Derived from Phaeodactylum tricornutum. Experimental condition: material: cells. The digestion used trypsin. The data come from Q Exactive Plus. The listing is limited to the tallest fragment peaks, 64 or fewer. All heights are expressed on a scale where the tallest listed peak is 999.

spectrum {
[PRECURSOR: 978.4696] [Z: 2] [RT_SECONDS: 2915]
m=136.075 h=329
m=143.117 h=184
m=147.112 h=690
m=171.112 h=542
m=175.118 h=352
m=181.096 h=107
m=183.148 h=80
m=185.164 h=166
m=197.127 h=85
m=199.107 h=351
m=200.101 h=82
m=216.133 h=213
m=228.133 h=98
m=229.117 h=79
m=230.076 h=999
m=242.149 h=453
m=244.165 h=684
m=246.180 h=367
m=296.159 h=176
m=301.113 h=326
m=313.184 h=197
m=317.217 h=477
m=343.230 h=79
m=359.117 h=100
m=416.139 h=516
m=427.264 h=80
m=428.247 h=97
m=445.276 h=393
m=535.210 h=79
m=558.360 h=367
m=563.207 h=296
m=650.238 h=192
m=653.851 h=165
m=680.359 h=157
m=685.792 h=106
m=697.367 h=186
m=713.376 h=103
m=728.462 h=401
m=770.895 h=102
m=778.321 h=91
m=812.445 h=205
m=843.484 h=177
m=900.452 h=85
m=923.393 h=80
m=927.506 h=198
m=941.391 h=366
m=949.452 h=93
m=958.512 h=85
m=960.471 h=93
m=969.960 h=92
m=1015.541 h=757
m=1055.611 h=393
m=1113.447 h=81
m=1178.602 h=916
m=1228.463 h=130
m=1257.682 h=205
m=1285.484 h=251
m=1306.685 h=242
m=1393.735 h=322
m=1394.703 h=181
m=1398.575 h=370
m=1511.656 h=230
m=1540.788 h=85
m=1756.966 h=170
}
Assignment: [+57.0215]-GDADFSKYGDDGILQAVK - 0.50; GD[+57.0215]ADFSKYGDDGILQAVK - 0.20
Precursor neutral mass: 1954.925 Da
Annotated peaks for the first candidate: 147.112 y(1); 246.180 y(2); 317.217 y(3); 445.276 y(4); 558.360 y(5); 728.462 y(7); 843.484 y(8); 958.512 y(9); 1015.541 y(10); 1178.602 y(11); 1306.685 y(12); 653.851 y(12)^2; 1393.735 y(13); 697.367 y(13)^2; 1540.788 y(14); 770.895 y(14)^2; 230.076 b(2); 301.113 b(3); 416.139 b(4); 563.207 b(5); 650.238 b(6); 941.391 b(8); 1113.447 b(10); 1228.463 b(11); 1285.484 b(12); 1398.575 b(13); 1511.656 b(14); 427.264 y(4)-H2O; 428.247 y(4)-NH3; 923.393 b(8)-H2O; 535.210 a(5); 969.960 p-NH3^2; 143.117 internal-GI-CO; 171.112 internal-GI; 200.101 internal-QA; 216.133 internal-SK; 242.149 internal-LQ; 313.184 internal-LQA; 136.075 imm Y